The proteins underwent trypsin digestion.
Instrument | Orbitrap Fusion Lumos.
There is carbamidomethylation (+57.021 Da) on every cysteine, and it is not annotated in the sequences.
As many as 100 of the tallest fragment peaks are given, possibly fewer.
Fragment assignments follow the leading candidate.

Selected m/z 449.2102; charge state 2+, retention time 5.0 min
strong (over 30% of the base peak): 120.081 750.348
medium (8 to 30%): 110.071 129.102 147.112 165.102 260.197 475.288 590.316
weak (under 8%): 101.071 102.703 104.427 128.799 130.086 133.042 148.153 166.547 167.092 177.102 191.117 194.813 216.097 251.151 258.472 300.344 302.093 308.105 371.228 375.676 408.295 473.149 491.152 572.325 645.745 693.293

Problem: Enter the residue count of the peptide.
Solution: 7 residues long.

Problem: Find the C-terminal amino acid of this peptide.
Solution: Residue: lysine (K).

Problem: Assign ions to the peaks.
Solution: 147.11: y1+, 260.20: y2+, 475.29: y4+, 590.32: y5+, 750.35: y6+, 375.68: y6++, 308.11: b2+, 129.10: y1-H2O+, 130.09: y1-NH3+, 371.23: y3-NH3+, 216.10: internal SQ, 101.07: Imm-Q, 120.08: Imm-F, 133.04: Imm-C(cam)

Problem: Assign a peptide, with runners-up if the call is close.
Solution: FCDSQLK
Est. probability: 98%
Other candidates: none found

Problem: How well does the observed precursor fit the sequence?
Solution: Against the calculated m/z of 449.2104, the error is -0.4 ppm.